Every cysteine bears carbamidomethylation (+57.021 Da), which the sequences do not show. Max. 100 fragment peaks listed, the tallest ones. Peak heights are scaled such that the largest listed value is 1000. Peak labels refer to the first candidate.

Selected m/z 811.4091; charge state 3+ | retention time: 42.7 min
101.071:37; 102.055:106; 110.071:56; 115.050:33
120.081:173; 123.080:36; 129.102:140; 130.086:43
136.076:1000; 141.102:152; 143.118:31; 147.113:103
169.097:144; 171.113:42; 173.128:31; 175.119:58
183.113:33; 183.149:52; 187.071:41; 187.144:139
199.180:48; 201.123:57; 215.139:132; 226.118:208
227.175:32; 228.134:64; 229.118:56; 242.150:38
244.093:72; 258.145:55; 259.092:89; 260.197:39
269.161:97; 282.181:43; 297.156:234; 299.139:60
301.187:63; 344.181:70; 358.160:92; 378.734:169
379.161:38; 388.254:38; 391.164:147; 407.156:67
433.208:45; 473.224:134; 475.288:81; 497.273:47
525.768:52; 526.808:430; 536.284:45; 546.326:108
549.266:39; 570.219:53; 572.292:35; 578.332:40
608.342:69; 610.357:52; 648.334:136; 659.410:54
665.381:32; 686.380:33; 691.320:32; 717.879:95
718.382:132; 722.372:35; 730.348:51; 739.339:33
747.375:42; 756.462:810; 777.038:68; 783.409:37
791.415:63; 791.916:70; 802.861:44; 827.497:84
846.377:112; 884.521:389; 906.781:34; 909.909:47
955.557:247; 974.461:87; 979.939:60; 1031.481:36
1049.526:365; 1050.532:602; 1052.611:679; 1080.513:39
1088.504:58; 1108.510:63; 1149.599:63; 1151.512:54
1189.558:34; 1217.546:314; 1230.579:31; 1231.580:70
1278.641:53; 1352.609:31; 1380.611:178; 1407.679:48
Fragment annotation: 147.113 -> y1 +K, 260.197 -> y2 +I, 388.254 -> y3 +Q, 475.288 -> y4 +S, 546.326 -> y5 +A, 659.410 -> y6 +L, 756.462 -> y7 +P, 378.734 -> y7²⁺, 827.497 -> y8 +A, 884.521 -> y9 +G, 955.557 -> y10 +A, 1052.611 -> y11 +P, 526.808 -> y11²⁺, 608.342 -> y12²⁺ +Y, 549.266 -> b5, 648.334 -> b6 +V, 974.461 -> b8 +YY, 1031.481 -> b9 +G, 1088.504 -> b10 +G, 1217.546 -> b11 +E, 1380.611 -> b12 +Y, 739.339 -> b13²⁺ +P, 129.102 -> y1-H2O, 130.086 -> y1-NH3, 269.161 -> b3-H2O, 1189.558 -> a11, 1352.609 -> a12, 115.050 -> internal GG, 141.102 -> internal PA-CO, 169.097 -> internal PA, 187.071 -> internal AD, 226.118 -> internal PAG, 242.150 -> internal QI, 244.093 -> internal GGE, 282.181 -> internal APL, 297.156 -> internal PAGA, 407.156 -> internal YGGE, 433.208 -> internal ADFV, 497.273 -> internal PLASQ, 610.357 -> internal PLASQI, 101.071 -> Imm-Q, 102.055 -> Imm-E, 120.081 -> Imm-F, 136.076 -> Imm-Y
Candidates, best first:
1. SKADFVYYGGEYPAGAPLASQIK, 0.99
Precursor error: -0.2 ppm; Intensity explained: 62%; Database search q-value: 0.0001; Protein match: Branched-chain amino acid ABC transporter substrate-binding protein (C0Q91_25565, A0A2A2UM29); Location: 242-264; Neutral mass: 2431.205 Da

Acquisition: The proteins were cleaved with trypsin. Tandem mass spectra were obtained on Orbitrap Exploris 480 by means of HCD fragmentation.